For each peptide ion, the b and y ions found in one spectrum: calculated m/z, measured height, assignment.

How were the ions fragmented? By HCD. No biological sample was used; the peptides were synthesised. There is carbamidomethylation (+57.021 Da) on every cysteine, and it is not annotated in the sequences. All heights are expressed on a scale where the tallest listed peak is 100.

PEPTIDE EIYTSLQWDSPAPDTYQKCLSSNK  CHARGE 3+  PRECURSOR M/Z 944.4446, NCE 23
243.134	23	b2
406.197	13	b3
507.245	10	b4
720.843	30	y12(2+)
804.888	33	y14(2+)
835.420	24	b7
848.404	37	y15(2+)
905.917	67	y16(2+)
998.957	100	y17(2+)
1062.986	75	y18(2+)
1119.528	40	y19(2+)
1163.044	41	y20(2+)
1213.568	43	y21(2+)
1295.100	35	y22(2+)
1440.679	10	y12

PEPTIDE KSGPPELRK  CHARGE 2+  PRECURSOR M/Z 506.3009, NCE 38
147.113	100	y1
216.134	44	b2
433.248	8	b8(2+)
442.253	11	y8(2+)
796.468	9	y7
865.489	53	b8
883.500	66	y8

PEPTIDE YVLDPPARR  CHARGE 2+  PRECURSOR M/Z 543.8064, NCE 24
175.119	2	y1
263.139	6	b2
298.685	100	y5(2+)
356.198	1	y6(2+)
376.223	1	b3
412.741	2	y7(2+)
491.250	10	b4
499.310	1	y4
596.363	18	y5
711.390	1	y6
912.494	1	b8

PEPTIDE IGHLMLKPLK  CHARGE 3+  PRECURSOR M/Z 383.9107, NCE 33
147.113	42	y1
171.113	5	b2
179.128	7	y3(2+)
260.197	22	y2
308.172	90	b3
357.250	100	y3
365.238	1	y6(2+)
397.241	1	b7(2+)
421.256	16	b4
421.780	1	y7(2+)
445.768	4	b8(2+)
485.345	17	y4
490.310	9	y8(2+)
502.310	2	b9(2+)
518.820	20	y9(2+)
552.296	27	b5
598.429	11	y5
665.380	4	b6
729.469	23	y6
793.475	1	b7
842.553	26	y7
890.528	2	b8

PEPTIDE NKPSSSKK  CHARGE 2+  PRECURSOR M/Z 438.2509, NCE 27
147.113	10	y1
243.145	11	b2
275.208	1	y2
317.182	3	y6(2+)
362.240	1	y3
381.229	6	y7(2+)
449.272	1	y4
536.304	5	y5
601.294	1	b6
633.357	100	y6
729.389	3	b7
761.452	10	y7

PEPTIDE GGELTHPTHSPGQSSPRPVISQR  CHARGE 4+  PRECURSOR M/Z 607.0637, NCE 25
115.050	6	b2
175.119	2	y1
244.093	20	b3
357.177	5	b4
458.225	5	b5
465.725	21	b9(2+)
470.260	69	y13(3+)
476.788	2	y8(2+)
499.271	30	y14(3+)
509.241	61	b10(2+)
544.957	5	y15(3+)
557.767	2	b11(2+)
563.820	7	y10(2+)
576.280	5	b17(3+)
586.278	4	b12(2+)
595.283	19	b6
610.990	60	y17(3+)
627.849	5	y11(2+)
650.307	3	b13(2+)
656.360	11	y12(2+)
656.677	31	y18(3+)
690.359	49	y19(3+)
699.415	3	y6
704.886	100	y13(2+)
728.054	32	y20(3+)
748.402	21	y14(2+)
771.068	6	y21(3+)
793.384	2	b8
915.982	7	y17(2+)
930.443	6	b9
1017.475	12	b10

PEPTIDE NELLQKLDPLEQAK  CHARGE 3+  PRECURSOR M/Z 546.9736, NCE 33
147.113	8	y1
218.150	9	y2
244.093	53	b2
343.198	37	y6(2+)
346.208	12	y3
357.177	25	b3
363.711	1	b6(2+)
400.711	2	y7(2+)
470.261	4	b4
475.251	19	y4
477.766	1	b8(2+)
521.301	18	y9(2+)
526.293	1	b9(2+)
585.330	11	y10(2+)
588.335	13	y5
641.872	31	y11(2+)
647.356	2	b11(2+)
685.388	100	y6
698.414	37	y12(2+)
726.414	1	b6
762.935	4	y13(2+)
800.415	30	y7
839.499	1	b7
913.499	25	y8
954.525	4	b8
1041.594	17	y9
1169.652	3	y10
1293.705	1	b11

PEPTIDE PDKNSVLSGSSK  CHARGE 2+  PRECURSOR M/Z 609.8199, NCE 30
147.113	20	y1
213.087	34	b2
234.145	19	y2
321.177	8	y3
341.182	32	b3
378.198	22	y4
455.225	26	b4
465.230	55	y5
503.780	91	y10(2+)
542.257	8	b5
561.293	56	y11(2+)
578.314	61	y6
641.325	16	b6
677.383	27	y7
754.409	15	b7
764.415	62	y8
841.441	7	b8
878.458	100	y9
985.495	6	b10
1006.553	35	y10
1072.527	7	b11
1121.580	28	y11

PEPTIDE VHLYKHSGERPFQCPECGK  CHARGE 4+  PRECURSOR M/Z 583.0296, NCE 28
147.113	45	y1
204.134	8	y2
237.135	65	b2
350.219	15	b3
364.165	10	y3
389.722	10	b6(2+)
433.238	6	b7(2+)
526.270	38	b9(2+)
563.580	41	y14(3+)
580.619	8	b14(3+)
590.260	9	y5
606.279	10	y15(3+)
641.377	6	b5
655.984	7	b16(3+)
660.633	34	y16(3+)
698.328	100	y17(3+)
732.822	15	y12(2+)
744.014	13	y18(3+)
750.291	7	y6
776.338	41	y13(2+)
844.867	23	y14(2+)

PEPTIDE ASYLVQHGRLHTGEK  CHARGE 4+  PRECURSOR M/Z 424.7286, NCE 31
147.113	15	y1
159.076	22	b2
276.155	3	y2
322.140	3	b3
333.177	11	y3
345.521	2	y9(3+)
421.230	12	y11(3+)
421.563	8	b11(3+)
434.225	14	y4
435.224	5	b4
449.249	13	y8(2+)
458.925	23	y12(3+)
513.279	9	y13(3+)
517.267	7	b14(3+)
517.778	49	y9(2+)
542.290	4	y14(3+)
571.283	3	y5
581.807	42	y10(2+)
631.342	100	y11(2+)
631.841	67	b11(2+)
684.367	3	y6
687.884	80	y12(2+)
769.415	4	y13(2+)
775.397	1	b14(2+)
897.490	10	y8
1034.549	8	y9
1162.608	2	y10

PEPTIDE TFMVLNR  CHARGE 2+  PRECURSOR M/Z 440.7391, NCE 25
175.119	4	y1
249.123	33	b2
289.162	3	y2
316.681	3	y5(2+)
380.164	6	b3
390.215	1	y6(2+)
402.246	21	y3
479.232	1	b4
501.314	30	y4
632.355	100	y5
779.423	4	y6

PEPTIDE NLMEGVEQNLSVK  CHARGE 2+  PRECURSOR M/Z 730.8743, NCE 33
147.113	16	y1
228.134	100	b2
246.181	9	y2
333.213	28	y3
359.175	54	b3
409.224	1	y7(2+)
446.297	13	y4
488.217	5	b4
545.239	4	b5
551.791	2	y10(2+)
560.340	19	y5
617.311	4	y11(2+)
644.307	3	b6
673.853	1	y12(2+)
688.399	20	y6
773.350	1	b7
817.441	50	y7
901.408	4	b8
916.510	13	y8
973.531	76	y9
1102.574	60	y10
1128.535	1	b10
1233.614	50	y11